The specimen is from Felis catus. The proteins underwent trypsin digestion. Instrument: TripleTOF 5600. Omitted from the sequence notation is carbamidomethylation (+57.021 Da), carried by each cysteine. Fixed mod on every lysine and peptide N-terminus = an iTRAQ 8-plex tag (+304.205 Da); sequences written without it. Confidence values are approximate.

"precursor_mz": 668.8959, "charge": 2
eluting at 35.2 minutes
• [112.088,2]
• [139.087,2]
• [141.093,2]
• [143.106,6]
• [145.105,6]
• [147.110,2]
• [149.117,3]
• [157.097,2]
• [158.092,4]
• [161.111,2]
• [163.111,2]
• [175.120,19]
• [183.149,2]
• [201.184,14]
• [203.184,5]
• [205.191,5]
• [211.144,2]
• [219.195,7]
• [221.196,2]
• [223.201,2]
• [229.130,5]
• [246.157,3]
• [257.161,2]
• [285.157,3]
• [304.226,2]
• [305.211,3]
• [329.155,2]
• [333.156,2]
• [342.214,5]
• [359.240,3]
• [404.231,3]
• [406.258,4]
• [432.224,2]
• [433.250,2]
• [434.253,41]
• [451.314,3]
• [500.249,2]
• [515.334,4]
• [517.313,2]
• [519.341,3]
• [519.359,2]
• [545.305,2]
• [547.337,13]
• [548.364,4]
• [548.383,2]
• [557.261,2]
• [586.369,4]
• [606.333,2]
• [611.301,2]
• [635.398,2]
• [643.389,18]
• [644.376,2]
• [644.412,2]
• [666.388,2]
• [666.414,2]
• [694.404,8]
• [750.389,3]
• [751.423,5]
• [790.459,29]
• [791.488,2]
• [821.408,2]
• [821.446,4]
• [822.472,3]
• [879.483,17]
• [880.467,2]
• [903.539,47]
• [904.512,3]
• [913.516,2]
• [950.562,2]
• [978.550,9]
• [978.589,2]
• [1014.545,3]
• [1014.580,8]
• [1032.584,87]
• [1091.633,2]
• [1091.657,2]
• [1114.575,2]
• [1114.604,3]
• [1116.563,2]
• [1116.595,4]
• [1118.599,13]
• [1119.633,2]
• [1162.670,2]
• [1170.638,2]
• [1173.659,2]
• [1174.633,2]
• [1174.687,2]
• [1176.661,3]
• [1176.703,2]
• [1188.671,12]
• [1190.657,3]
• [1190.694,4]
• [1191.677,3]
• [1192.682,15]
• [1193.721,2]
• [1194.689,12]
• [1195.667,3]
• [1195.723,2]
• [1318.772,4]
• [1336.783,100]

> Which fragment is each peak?
y1 at 175.120, y2 at 246.157, y3 at 359.240, y5 at 515.334, y6 at 586.369, y7 at 643.389, y8 at 790.459, y9 at 903.539, b1 at 434.253, b2 at 547.337, b3 at 694.404, b4 at 751.423, b5 at 822.472, b6 at 879.483, b7 at 978.550, b8 at 1091.633, b9 at 1162.670, y1-NH3 at 158.092, y2-NH3 at 229.130, y3-NH3 at 342.214, a1 at 406.258, a2 at 519.341, a3 at 666.414, a7 at 950.562, precursor at 1336.783, GAGV internal at 285.157, FGAG internal at 333.156, imm. R-NH3 at 112.088, intact tag at 305.211

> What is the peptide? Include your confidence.
ELFGAGVLAR (99%)

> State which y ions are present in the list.
y1, y2, y3, y5, y6, y7, y8 and y9.